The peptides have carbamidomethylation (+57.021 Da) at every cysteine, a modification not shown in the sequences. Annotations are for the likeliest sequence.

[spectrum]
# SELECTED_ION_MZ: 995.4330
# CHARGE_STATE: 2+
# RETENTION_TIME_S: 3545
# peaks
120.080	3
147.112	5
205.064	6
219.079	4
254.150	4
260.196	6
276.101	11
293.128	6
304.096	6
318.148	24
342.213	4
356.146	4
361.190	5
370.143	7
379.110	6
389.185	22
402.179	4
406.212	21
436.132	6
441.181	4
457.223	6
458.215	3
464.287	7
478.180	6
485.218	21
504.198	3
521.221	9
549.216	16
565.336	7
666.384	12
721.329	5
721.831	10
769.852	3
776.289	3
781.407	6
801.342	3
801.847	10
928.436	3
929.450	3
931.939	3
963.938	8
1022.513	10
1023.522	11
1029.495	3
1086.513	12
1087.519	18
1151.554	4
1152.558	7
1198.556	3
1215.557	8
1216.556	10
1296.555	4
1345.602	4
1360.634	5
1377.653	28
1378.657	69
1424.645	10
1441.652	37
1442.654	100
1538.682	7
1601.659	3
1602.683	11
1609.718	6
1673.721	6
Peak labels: y1 +K (147.112); y2 +L (260.196); y4 +GF (464.287); y5 +T (565.336); y6 +T (666.384); y7 +D (781.407); y8 +M[Oxidation] (928.436); y9 +T (1029.495); y10 +G (1086.513); y11 +E (1215.557); y13 +PE (1441.652); y13^2 (721.329); y14^2 +C (801.342); b3 +LGM[Oxidation] (318.148); b4 +A (389.185); b5 +C (549.216); y10-CH4SO (1022.513); y11-CH4SO (1151.554); y13-CH4SO (1377.653); b3-CH4SO (254.150); b5-CH4SO (485.218); a4 (361.190); a5 (521.221); GM[Oxidation]A internal (276.101); PEE internal (356.146); M[Oxidation]AC internal (379.110); GM[Oxidation]AC internal (436.132); Imm-F (120.080); y10-CH4SO+i (1023.522); y11+i (1216.556)
Ranking: {"LGM[Oxidation]ACPEEGTM[Oxidation]DTTGFLK": "confident"}
Calculated mass: 1988.8530 Da; Mass error: -0.8 ppm; Matched intensity: 45%; Bond coverage: 13 of 17; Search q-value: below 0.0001; Protein: Inactive ATP-dependent zinc metalloprotease FTSHI 5 (KIW84_063900, A0A9D4WB26); Precursor neutral mass: 1988.851 Da; Order not shown by the fragments: L1-M3, P6-E7, G15-F16

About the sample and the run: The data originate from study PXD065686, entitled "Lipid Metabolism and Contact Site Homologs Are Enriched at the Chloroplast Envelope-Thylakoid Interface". The sample was sourced from Lathyrus oleraceus. The study asks how lipids move from the chloroplast envelope to the thylakoid membrane, testing for direct membrane contacts. Pea chloroplast membranes were split into inner envelope and thylakoid fractions and then separated on continuous sucrose gradients. Serial gradient fractions were profiled by proteomics to find proteins enriched in an intermediate-density membrane population. Digestion protease: trypsin. Which instrument? Orbitrap Eclipse.